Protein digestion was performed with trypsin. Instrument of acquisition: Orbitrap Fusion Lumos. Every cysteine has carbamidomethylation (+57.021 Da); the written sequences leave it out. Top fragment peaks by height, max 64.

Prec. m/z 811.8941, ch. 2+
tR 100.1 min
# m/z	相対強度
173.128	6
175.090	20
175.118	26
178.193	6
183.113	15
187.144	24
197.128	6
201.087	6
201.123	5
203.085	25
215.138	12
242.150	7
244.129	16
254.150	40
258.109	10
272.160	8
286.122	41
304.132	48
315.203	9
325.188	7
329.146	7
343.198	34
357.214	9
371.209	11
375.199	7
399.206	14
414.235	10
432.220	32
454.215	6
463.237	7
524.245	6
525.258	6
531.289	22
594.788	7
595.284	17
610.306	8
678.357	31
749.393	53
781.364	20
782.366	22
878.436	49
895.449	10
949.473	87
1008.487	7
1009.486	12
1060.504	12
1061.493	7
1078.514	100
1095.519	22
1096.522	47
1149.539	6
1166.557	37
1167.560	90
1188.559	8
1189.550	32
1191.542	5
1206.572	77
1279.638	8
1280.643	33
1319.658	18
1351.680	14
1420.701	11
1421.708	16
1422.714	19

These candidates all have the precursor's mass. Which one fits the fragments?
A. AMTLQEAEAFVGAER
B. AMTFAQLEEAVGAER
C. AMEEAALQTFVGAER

It is A, AMTLQEAEAFVGAER. Matched fragment ions of the b and y series: 14 for A, 8 for B and 7 for C.

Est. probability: 99%
Fragment matches:
175.118	y1
375.199	y3
432.220	y4
531.289	y5
678.357	y6
749.393	y7
878.436	y8
949.473	y9
1078.514	y10
1206.572	y11
1319.658	y12
1420.701	y13
203.085	b2
304.132	b3
1060.504	y10-H2O
1061.493	y10-NH3
1188.559	y11-H2O
1189.550	y11-NH3
594.788	y11-H2O++
286.122	b3-H2O
399.206	b4-H2O
175.090	a2
187.144	internal-TL-CO
197.128	internal-TL-H2O
201.087	internal-EA
215.138	internal-TL
242.150	internal-LQ
258.109	internal-QE
329.146	internal-QEA
Another precursor seems to contribute: VTAAIASNIWAAYDR (2+, m/z 811.42): b2 201.123, b3 272.160, b4 343.198, y4 524.245, y5 595.284, y6 781.364, y8 1008.487, y9 1095.519, y10 1166.557, y11 1279.638, y13 1421.708